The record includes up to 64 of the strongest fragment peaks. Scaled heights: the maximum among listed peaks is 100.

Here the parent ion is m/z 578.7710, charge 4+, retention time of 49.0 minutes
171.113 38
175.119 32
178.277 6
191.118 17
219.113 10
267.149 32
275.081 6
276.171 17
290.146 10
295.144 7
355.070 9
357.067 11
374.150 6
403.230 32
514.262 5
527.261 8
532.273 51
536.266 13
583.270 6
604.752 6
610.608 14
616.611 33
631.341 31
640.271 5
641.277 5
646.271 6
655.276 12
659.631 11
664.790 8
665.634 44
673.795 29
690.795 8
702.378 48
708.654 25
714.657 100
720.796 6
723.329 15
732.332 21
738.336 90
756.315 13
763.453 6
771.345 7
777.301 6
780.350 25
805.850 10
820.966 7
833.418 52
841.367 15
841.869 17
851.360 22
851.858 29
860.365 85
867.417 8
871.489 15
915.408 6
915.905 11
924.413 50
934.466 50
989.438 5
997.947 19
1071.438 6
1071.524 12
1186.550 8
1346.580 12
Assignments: 175.119 y1 +R, 290.146 y2 +D, 403.230 y3 +I, 532.273 y4 +E, 631.341 y5 +V, 702.378 y6 +A, 833.418 y7 +M, 934.466 y8 +T, 1071.524 y9 +H, 536.266 y9(2+), 1186.550 y10 +D, 1346.580 y11 +C(+57.02), 673.795 y11(2+), 723.329 y12(2+) +V, 780.350 y13(2+) +N, 860.365 y14(2+) +C(+57.02), 924.413 y15(2+) +K, 616.611 y15(3+), 997.947 y16(2+) +F, 665.634 y16(3+), 714.657 y17(3+) +F, 738.336 y18(3+) +A, 171.113 b2 +VA, 867.417 b7, 805.850 b13(2+), 841.367 b14(2+) +A, 514.262 y4-18, 527.261 y9-18(2+), 664.790 y11-18(2+), 771.345 y13-18(2+), 851.360 y14-18(2+), 851.858 y14-17(2+), 915.408 y15-18(2+), 915.905 y15-17(2+), 989.438 y16-17(2+), 191.118 AF-28 internal, 219.113 AF internal, 267.149 FF-28 internal, 275.081 C(+57.02)N internal, 276.171 FK internal, 295.144 FF internal, 374.150 C(+57.02)NV internal, 583.270 FFKC(+57.02) internal, 841.869 b14(2+) isotope
Assignment: VAFFKC(+57.02)NVC(+57.02)DHTMAVEIDR
Confidence: confident
Mods: carbamidomethylation on C6 and carbamidomethylation on C9
Elemental formula: C99H154N28O30S3
Monoisotopic mass: 2311.0548 Da
Matched intensity: 85%
Source protein: DNA replication licensing factor MCM4 (MCM4, P30665)
Taxon: Saccharomyces cerevisiae
Measured neutral mass: 2311.055 Da
Residues the ladder does not order: none

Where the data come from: The biological source of the sample is Saccharomyces cerevisiae. Experimental condition: run type: fraction series; material: purified MCM2-7 double hexamer-Sld3/Sld7 protein complex; treatment: BS3 crosslinking; dose: 5 mM BS3; extract: tryptic peptides, size exclusion enriched crosslinked peptides; fraction: SEC fraction 9. For digestion, trypsin was used. The instrument was Orbitrap Fusion Lumos.